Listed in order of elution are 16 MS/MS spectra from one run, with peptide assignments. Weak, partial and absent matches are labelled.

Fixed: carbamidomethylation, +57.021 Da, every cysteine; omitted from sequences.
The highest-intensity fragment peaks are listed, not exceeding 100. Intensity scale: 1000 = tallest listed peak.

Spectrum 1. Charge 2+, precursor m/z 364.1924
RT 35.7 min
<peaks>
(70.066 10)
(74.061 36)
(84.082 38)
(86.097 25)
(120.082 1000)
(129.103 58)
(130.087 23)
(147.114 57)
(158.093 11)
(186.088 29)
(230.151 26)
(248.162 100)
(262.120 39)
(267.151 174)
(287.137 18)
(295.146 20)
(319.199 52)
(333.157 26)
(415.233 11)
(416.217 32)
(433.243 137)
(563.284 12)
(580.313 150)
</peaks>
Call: FGGYVGK 30%
Peak labels: 84.082 = imm. K-17, 120.082 = imm. F, 129.103 = y1-18, 130.087 = y1-17, 147.114 = y1, 262.120 = b3, 563.284 = y6-17, 580.313 = y6

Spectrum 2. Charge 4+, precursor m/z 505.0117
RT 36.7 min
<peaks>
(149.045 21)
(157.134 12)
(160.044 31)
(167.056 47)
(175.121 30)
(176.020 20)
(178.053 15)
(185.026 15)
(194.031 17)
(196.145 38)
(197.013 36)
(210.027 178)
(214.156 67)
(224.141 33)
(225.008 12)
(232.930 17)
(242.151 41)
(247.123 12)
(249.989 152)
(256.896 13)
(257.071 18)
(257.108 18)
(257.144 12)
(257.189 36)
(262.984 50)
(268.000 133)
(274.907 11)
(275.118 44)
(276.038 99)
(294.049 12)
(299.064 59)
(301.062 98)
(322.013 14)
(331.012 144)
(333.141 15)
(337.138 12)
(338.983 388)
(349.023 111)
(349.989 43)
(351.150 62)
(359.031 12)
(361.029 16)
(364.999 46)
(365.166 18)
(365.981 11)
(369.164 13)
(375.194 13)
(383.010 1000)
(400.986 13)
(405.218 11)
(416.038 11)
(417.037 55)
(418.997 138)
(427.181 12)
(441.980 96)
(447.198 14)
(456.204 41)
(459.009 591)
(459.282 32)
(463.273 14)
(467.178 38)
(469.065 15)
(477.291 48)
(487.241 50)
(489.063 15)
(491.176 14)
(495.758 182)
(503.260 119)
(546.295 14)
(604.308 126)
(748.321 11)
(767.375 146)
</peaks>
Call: none found

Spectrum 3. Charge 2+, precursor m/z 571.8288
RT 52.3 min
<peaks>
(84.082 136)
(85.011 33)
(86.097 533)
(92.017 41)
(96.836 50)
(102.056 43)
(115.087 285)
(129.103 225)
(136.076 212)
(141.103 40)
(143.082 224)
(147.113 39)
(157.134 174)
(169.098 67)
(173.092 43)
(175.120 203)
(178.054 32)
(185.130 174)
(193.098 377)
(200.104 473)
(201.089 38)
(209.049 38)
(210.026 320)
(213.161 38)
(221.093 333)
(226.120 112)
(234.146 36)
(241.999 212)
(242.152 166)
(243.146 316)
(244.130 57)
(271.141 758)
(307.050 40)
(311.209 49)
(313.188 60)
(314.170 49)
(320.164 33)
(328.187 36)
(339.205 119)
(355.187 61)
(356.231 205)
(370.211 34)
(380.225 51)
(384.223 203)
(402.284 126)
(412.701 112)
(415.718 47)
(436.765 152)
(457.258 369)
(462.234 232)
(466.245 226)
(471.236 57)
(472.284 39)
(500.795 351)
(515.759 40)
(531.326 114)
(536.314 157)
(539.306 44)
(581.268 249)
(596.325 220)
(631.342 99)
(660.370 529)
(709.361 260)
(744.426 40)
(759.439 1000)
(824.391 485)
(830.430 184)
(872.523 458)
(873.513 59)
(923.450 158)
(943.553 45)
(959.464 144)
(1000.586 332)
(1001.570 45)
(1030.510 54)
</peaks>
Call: AAGAIVEEVRK 99%
Elemental formula: C49H87N15O16
Peak labels: 84.082 = imm. K-17, 86.097 = imm. L/I, 102.056 = imm. E, 115.087 = a2, 129.103 = y1-18, 143.082 = b2, 147.113 = y1, 157.134 = int(AI-28), 185.130 = int(AI), 200.104 = b3, 213.161 = int(IV), 242.152 = int(GAI), 243.146 = a4, 271.141 = b4, 313.188 = int(AGAI), 356.231 = a5, 380.225 = y6^2, 384.223 = b5, 402.284 = y3, 436.765 = y7^2, 472.284 = y8^2, 500.795 = y9^2, 531.326 = y4, 536.314 = y10^2, 660.370 = y5, 759.439 = y6, 872.523 = y7, 943.553 = y8, 1000.586 = y9

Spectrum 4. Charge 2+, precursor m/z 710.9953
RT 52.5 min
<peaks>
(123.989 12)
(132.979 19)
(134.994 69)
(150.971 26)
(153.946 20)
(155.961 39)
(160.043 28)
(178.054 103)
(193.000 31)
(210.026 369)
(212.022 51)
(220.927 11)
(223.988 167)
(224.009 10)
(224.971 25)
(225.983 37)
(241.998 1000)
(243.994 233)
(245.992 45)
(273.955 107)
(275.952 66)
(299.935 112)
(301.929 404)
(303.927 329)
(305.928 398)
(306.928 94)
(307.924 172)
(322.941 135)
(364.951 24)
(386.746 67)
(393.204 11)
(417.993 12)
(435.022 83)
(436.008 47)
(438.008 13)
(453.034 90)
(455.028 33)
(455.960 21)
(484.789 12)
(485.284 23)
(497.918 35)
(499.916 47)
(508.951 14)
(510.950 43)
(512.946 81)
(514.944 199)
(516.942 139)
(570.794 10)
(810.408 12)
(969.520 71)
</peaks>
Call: no peptide assigned

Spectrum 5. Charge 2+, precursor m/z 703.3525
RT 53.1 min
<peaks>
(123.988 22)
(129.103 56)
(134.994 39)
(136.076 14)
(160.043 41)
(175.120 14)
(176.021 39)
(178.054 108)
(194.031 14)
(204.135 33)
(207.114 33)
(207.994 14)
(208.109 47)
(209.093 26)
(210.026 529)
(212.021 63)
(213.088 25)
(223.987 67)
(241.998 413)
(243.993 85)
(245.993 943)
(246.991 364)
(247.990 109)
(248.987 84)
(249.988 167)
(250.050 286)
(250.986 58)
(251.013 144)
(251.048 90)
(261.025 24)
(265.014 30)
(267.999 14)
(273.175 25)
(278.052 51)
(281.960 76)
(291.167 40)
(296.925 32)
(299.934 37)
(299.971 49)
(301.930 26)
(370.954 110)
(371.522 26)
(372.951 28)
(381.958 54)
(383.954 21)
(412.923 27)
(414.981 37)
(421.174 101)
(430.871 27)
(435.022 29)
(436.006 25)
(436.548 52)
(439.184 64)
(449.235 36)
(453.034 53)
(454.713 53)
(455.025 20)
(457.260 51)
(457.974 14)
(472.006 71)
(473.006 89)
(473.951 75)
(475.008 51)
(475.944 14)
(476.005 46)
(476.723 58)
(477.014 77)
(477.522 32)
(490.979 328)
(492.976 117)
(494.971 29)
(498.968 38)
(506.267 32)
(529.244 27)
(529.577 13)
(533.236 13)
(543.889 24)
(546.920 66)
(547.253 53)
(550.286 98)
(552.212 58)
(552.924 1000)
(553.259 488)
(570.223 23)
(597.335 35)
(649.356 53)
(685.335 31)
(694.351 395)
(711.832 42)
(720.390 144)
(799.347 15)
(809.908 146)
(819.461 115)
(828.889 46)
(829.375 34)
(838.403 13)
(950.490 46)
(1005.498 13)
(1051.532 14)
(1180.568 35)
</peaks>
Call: QPETMVAVTGTSGK 90%
Elemental formula: C58H100N16O22S
Peak labels: 129.103 = y1-18, 204.135 = y2, 208.109 = b2-18, 209.093 = b2-17, 291.167 = y3, 439.184 = b4-17, 449.235 = y5, 550.286 = y6, 570.223 = b5-17, 649.356 = y7, 694.351 = precursor-18^2, 720.390 = y8, 819.461 = y9, 838.403 = b8-18, 950.490 = y10, 1051.532 = y11

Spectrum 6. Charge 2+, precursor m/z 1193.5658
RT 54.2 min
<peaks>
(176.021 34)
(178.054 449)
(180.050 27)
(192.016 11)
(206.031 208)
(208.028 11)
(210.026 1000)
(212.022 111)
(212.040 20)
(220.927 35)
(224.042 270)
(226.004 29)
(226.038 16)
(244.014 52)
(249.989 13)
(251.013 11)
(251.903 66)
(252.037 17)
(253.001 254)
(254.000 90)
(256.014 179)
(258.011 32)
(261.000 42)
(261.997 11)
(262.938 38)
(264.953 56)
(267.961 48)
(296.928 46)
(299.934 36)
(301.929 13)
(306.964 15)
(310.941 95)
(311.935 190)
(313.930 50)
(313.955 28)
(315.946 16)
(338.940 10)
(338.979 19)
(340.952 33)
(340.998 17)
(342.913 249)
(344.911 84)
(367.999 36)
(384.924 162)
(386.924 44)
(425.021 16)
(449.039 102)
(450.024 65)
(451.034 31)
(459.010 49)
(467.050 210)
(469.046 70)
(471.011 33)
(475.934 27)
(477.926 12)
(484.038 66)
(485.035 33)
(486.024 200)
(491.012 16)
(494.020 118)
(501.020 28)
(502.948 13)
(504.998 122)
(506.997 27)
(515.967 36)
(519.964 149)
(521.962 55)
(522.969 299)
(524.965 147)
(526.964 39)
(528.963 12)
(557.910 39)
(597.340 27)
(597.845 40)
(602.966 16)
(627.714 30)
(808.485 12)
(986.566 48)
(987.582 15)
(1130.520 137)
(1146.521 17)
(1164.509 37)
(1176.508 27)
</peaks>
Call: no confident match

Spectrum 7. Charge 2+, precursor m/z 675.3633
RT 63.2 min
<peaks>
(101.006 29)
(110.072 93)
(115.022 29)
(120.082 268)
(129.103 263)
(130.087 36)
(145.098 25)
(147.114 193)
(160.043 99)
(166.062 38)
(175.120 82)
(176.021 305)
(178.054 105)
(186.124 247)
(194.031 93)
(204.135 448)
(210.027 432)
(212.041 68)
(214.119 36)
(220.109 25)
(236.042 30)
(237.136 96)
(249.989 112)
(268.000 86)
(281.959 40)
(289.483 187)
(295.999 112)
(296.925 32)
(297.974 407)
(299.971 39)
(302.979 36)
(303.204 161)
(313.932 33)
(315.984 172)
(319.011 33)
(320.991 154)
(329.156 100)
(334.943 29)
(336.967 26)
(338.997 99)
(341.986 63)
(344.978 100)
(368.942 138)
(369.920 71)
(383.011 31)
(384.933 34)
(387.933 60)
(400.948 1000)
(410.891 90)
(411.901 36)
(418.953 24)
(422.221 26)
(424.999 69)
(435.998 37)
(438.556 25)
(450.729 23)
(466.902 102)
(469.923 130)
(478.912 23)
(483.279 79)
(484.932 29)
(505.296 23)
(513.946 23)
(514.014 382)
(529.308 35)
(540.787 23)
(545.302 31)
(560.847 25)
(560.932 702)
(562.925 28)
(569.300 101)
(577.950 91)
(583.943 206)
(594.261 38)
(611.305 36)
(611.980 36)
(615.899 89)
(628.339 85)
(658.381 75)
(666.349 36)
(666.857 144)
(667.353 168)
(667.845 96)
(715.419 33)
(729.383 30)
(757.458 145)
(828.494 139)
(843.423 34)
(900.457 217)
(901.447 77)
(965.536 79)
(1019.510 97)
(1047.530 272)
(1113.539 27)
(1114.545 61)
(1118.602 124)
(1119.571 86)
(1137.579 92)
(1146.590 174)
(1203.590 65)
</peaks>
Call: RGDTVVTGGGFVGK 99%
Elemental formula: C58H96N18O19
Peak labels: 120.082 = imm. F, 129.103 = y1-18, 130.087 = y1-17, 147.114 = y1, 186.124 = y2-18, 204.135 = y2, 303.204 = y3, 329.156 = b3, 422.221 = b9^2, 450.729 = b10^2, 611.305 = b6-17, 628.339 = b6, 666.349 = precursor-18^2, 666.857 = precursor-17^2, 667.353 = precursor-17^2 M+1, 729.383 = b7, 843.423 = b9, 900.457 = b10, 1047.530 = b11, 1118.602 = y12-18, 1119.571 = y12-17, 1146.590 = b12, 1203.590 = b13
Likely interfering peptide: NVGDHAVLVEAAR, 2+, precursor 675.86. Ions: 175.120 = y1, 214.119 = b2, 545.302 = y5, 594.261 = b6, 757.458 = y7, 828.494 = y8

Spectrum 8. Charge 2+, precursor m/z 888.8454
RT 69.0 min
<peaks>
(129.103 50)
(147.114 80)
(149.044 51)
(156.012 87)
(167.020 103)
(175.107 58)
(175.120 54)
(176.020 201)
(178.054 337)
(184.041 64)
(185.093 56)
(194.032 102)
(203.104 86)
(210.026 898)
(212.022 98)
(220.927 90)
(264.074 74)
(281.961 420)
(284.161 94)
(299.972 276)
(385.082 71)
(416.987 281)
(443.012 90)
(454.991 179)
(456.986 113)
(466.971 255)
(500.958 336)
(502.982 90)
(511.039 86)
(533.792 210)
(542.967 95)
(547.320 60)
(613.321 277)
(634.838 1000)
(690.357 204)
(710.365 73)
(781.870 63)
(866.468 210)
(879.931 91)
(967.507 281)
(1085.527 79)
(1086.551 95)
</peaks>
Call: unassigned

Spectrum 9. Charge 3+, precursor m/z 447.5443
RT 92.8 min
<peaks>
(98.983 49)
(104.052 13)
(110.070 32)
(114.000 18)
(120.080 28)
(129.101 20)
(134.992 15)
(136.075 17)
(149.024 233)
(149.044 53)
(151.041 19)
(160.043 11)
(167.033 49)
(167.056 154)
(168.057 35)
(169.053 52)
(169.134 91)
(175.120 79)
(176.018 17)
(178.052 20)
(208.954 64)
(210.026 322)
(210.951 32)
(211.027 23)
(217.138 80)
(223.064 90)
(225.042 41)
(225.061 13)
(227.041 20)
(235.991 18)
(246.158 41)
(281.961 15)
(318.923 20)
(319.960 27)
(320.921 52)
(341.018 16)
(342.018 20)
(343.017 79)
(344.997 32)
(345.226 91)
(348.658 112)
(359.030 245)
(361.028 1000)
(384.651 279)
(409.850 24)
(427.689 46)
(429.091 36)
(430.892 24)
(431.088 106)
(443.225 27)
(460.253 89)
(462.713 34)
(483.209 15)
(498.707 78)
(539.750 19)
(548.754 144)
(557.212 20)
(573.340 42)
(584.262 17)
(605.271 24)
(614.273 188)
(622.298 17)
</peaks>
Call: no reliable match

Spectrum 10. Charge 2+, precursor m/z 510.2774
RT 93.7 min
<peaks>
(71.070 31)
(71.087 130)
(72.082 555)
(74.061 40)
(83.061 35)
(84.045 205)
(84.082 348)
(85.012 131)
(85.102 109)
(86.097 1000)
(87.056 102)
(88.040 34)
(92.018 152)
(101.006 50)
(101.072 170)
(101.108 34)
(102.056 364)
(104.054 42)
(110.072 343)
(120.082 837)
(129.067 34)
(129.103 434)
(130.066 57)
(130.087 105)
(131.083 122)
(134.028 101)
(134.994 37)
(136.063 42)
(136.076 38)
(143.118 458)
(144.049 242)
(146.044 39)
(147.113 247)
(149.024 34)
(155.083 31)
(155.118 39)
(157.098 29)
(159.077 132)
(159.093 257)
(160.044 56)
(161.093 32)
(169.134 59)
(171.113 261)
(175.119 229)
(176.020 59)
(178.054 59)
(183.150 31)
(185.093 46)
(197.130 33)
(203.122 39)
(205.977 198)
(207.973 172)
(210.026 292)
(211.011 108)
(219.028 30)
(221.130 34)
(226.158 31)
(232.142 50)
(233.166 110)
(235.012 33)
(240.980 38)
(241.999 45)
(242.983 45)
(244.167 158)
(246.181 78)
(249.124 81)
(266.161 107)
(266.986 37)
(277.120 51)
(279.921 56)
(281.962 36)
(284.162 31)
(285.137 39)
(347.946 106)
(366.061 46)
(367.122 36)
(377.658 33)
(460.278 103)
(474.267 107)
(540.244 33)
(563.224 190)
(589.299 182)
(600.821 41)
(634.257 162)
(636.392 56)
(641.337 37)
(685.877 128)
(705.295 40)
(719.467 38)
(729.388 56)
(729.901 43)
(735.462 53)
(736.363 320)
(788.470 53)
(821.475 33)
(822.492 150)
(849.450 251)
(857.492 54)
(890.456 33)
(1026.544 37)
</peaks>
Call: AVLFDLEGR 65%
Peak labels: 72.082 = imm. V, 84.045 = imm. E-18, 86.097 = imm. L/I, 88.040 = imm. D, 102.056 = imm. E, 120.082 = imm. F, 143.118 = a2, 171.113 = b2, 175.119 = y1, 232.142 = y2, 474.267 = y4, 589.299 = y5, 736.363 = y6, 849.450 = y7

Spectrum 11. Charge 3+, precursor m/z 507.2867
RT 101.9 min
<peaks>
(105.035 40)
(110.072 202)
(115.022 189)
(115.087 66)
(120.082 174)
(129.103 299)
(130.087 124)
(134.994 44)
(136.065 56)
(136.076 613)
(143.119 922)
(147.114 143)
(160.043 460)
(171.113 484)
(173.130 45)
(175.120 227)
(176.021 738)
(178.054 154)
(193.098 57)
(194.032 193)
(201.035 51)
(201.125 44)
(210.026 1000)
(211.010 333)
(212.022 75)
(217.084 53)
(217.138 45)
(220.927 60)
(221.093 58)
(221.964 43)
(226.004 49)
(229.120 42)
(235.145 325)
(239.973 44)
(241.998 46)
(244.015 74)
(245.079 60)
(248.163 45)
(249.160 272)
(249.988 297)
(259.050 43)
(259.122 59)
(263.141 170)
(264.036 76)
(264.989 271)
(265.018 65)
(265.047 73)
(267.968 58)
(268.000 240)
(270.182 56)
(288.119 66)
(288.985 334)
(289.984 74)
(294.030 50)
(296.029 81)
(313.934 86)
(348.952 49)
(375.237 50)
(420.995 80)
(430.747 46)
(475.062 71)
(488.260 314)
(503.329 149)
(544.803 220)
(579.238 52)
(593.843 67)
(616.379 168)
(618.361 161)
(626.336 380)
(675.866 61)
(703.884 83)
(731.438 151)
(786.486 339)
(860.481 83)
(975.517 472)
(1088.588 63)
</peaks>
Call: IGYTDALGLAELRK 75%
Peak labels: 129.103 = y1-18, 130.087 = y1-17, 136.076 = imm. Y, 143.119 = a2, 147.114 = y1, 171.113 = b2, 288.119 = int(TDA), 593.843 = y11^2, 616.379 = y5, 703.884 = y13^2, 786.486 = y7, 975.517 = b10
Likely interfering peptide: GIVYIDEIDKISR, 3+, precursor 507.62. Ions: 175.120 = y1, 270.182 = b3, 375.237 = y3, 503.329 = y4, 618.361 = y5, 731.438 = y6, 860.481 = y7

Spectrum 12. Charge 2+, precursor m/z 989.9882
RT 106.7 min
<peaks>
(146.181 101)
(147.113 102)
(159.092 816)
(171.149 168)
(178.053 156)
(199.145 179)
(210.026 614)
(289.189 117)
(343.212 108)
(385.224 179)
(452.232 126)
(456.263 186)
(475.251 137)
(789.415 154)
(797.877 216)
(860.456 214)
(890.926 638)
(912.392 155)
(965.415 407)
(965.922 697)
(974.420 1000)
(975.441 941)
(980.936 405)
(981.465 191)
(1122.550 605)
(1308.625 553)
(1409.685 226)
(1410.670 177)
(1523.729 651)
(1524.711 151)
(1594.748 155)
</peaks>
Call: VVWANTWFDAGKEADAAK 99%
Elemental formula: C91H131N23O27
Peak labels: 147.113 = y1, 159.092 = imm. W, 171.149 = a2, 199.145 = b2, 289.189 = y3, 385.224 = b3, 456.263 = b4, 475.251 = y5, 789.415 = y8, 797.877 = y15^2, 860.456 = y9, 890.926 = y16^2, 981.465 = precursor-17^2, 1122.550 = y11, 1308.625 = y12, 1409.685 = y13, 1523.729 = y14, 1594.748 = y15

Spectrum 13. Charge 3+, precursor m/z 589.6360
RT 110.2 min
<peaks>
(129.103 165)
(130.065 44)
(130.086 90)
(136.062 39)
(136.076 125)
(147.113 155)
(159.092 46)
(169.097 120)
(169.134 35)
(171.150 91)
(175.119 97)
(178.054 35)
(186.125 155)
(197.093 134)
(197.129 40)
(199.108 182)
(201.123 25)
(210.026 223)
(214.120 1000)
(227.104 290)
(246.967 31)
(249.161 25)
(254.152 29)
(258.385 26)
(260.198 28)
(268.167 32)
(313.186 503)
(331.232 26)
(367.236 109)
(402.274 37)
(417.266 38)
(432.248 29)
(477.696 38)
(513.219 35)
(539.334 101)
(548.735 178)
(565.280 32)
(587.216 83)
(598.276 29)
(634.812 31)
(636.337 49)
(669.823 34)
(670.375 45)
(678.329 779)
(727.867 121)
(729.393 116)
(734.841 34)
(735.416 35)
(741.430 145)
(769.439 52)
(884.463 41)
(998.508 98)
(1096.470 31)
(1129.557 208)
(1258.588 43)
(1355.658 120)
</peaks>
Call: VNVVPEMNDVMHAAIK 99%
Elemental formula: C76H127N21O23S2
Peak labels: 129.103 = y1-18, 130.086 = y1-17, 147.113 = y1, 169.134 = int(VP-28), 186.125 = a2, 197.093 = b2-17, 197.129 = int(VP), 199.108 = int(PE-28), 214.120 = b2, 227.104 = int(PE), 260.198 = y2, 313.186 = b3, 331.232 = y3, 402.274 = y4, 539.334 = y5, 565.280 = y10^2, 587.216 = int(PEMND), 669.823 = y12-17^2, 670.375 = y6, 678.329 = y12^2, 727.867 = y13^2, 769.439 = y7, 884.463 = y8, 998.508 = y9, 1129.557 = y10, 1258.588 = y11, 1355.658 = y12

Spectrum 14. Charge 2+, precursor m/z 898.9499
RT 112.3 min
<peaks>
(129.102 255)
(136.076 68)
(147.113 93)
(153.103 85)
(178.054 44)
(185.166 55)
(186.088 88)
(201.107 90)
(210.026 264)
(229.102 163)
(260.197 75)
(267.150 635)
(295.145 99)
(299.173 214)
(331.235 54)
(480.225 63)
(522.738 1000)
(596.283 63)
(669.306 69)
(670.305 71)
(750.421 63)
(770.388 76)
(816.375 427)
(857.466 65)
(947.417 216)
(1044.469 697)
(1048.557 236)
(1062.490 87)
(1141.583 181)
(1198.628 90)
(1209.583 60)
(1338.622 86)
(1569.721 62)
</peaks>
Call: LWYRDEAQFEQALK 90%
Elemental formula: C83H121N21O24
Peak labels: 129.102 = y1-18, 136.076 = imm. Y, 147.113 = y1, 260.197 = y2, 331.235 = y3, 522.738 = b8-18^2, 596.283 = b9-18^2, 1062.490 = b8, 1209.583 = b9, 1338.622 = b10

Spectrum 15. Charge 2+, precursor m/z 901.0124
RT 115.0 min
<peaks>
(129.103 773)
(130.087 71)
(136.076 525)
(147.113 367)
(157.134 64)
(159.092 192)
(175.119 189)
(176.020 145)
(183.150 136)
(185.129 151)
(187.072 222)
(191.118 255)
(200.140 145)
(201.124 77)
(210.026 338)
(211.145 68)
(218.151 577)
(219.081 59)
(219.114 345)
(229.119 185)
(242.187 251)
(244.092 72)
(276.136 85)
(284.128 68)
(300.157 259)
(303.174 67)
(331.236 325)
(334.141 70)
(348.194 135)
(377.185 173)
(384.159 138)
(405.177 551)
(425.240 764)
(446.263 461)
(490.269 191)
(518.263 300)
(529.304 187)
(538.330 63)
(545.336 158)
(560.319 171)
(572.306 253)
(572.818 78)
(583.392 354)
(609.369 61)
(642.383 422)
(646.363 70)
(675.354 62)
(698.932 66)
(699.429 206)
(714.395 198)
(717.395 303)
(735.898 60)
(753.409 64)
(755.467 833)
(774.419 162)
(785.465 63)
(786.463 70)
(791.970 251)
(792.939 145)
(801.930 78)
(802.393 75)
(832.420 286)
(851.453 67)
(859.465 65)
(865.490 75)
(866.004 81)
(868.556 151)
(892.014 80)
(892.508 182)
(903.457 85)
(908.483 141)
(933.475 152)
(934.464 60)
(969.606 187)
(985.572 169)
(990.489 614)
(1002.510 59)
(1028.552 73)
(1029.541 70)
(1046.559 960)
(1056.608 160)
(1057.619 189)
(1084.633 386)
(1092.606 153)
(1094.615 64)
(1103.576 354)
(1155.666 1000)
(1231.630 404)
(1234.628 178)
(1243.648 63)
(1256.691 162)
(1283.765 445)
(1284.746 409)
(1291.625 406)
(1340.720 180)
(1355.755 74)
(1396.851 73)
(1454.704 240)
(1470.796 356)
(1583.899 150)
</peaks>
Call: AFGELKADTLPLVDIAK 99%
Elemental formula: C83H137N19O25
Peak labels: 129.103 = y1-18, 130.087 = y1-17, 147.113 = y1, 157.134 = int(IA-28), 183.150 = int(LP-28), 185.129 = int(IA), 187.072 = int(GE), 191.118 = a2, 200.140 = y2-18, 201.124 = y2-17, 211.145 = int(LP), 218.151 = y2, 219.114 = b2, 229.119 = int(DI), 242.187 = int(LK), 276.136 = b3, 300.157 = int(GEL), 331.236 = y3, 334.141 = int(FGE), 377.185 = a4, 405.177 = b4, 425.240 = int(PLVD), 446.263 = y4, 490.269 = a5, 518.263 = b5, 538.330 = int(PLVDI), 545.336 = y5, 572.306 = b11^2, 642.383 = y12^2, 646.363 = b6, 698.932 = y13^2, 717.395 = b7, 735.898 = b14^2, 755.467 = y7, 791.970 = y15^2, 832.420 = b8, 865.490 = y16^2, 868.556 = y8, 892.014 = precursor-18^2, 892.508 = precursor-17^2, 933.475 = b9, 969.606 = y9, 1028.552 = b10-18, 1029.541 = b10-17, 1046.559 = b10, 1084.633 = y10, 1155.666 = y11, 1256.691 = b12, 1283.765 = y12, 1355.755 = b13, 1396.851 = y13, 1470.796 = b14, 1583.899 = b15

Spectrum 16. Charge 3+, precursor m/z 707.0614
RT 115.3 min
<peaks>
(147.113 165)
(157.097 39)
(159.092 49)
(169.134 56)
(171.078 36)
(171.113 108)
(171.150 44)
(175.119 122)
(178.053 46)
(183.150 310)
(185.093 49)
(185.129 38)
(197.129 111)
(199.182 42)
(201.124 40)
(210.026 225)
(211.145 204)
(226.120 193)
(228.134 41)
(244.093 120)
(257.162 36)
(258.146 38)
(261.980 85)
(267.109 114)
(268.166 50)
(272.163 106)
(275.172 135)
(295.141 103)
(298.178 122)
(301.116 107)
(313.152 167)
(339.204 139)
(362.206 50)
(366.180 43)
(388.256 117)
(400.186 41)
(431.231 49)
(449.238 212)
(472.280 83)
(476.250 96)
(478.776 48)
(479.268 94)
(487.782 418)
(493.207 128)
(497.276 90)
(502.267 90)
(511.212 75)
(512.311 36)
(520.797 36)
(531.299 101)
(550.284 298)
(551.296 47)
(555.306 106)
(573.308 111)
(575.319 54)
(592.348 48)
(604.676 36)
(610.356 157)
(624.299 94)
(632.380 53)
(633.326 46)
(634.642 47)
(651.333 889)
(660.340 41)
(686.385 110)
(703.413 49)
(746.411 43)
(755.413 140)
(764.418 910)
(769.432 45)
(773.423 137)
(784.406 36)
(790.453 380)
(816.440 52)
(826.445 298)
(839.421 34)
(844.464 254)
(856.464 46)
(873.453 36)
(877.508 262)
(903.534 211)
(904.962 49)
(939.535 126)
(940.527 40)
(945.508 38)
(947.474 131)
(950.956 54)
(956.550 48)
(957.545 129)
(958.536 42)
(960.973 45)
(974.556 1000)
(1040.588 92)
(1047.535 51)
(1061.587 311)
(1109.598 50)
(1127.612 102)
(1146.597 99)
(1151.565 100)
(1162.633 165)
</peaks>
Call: LGTPQLYALTSPLLTTSSGAK 99%
Elemental formula: C95H159N23O31
Peak labels: 147.113 = y1, 157.097 = int(SP-28), 171.113 = b2, 183.150 = int(PL-28), 185.093 = int(SP), 185.129 = int(AL), 201.124 = y2-17, 211.145 = int(PL), 226.120 = int(PQ), 257.162 = y3-18, 258.146 = y3-17, 272.163 = b3, 275.172 = y3, 298.178 = int(SPL), 339.204 = int(PQL), 362.206 = y4, 431.231 = y5-18, 449.238 = y5, 476.250 = int(QLYA), 478.776 = y10-18^2, 479.268 = b5-18, 487.782 = y10^2, 497.276 = b5, 502.267 = int(PQLY), 531.299 = y11^2, 550.284 = y6, 573.308 = y12-17^2, 592.348 = b6-18, 610.356 = b6, 633.326 = y7-18, 651.333 = y7, 746.411 = y8-18, 755.413 = y15^2, 764.418 = y8, 773.423 = b7, 826.445 = b8-18, 844.464 = b8, 877.508 = y9, 939.535 = b9-18, 940.527 = b9-17, 956.550 = y10-18, 957.545 = b9, 974.556 = y10, 1040.588 = b10-18, 1061.587 = y11, 1127.612 = b11-18, 1162.633 = y12

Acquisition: Digestion enzyme: trypsin. Acquisition was done on Q Exactive.